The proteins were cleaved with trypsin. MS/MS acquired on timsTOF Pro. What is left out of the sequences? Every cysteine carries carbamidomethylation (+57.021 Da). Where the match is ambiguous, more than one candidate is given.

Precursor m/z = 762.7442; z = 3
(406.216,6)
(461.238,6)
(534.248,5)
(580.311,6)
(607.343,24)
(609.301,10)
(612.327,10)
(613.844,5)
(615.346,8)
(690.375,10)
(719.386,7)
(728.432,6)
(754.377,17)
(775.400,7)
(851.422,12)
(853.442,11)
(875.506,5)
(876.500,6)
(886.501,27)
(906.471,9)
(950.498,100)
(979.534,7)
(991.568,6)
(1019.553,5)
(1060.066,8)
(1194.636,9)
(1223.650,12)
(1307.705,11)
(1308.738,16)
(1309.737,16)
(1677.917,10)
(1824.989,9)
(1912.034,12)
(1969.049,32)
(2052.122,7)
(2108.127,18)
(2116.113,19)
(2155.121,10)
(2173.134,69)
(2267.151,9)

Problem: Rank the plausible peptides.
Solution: IGFGSFLEKPFIPVM[Oxidation]PTYVK - 0.99

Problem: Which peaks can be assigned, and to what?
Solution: 461.238 -> internal PTYV; 607.343 -> y5; 609.301 -> b6; 612.327 -> b11 2+; 690.375 -> y6-CH4SO; 754.377 -> y6; 851.422 -> b8; 853.442 -> y7; 886.501 -> y8-CH4SO; 950.498 -> y8; 979.534 -> b9; 1223.650 -> b11; 1307.705 -> y11; 1677.917 -> y14; 1824.989 -> y15; 1912.034 -> y16; 1969.049 -> y17; 2052.122 -> y18-CH4SO; 2116.113 -> y18; 2155.121 -> y19-H2O; 2173.134 -> y19

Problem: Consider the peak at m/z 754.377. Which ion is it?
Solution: m/z 754.377 is assigned as y6, that is, the last 6 residues (MPTYVK), charge 1+.

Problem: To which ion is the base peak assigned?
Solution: The peak at m/z 950.498 belongs to y8, i.e. the last 8 residues (PVMPTYVK), charge 1+.

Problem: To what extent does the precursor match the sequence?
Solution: m/z calculated: 762.7463. Resulting error: -2.7 ppm.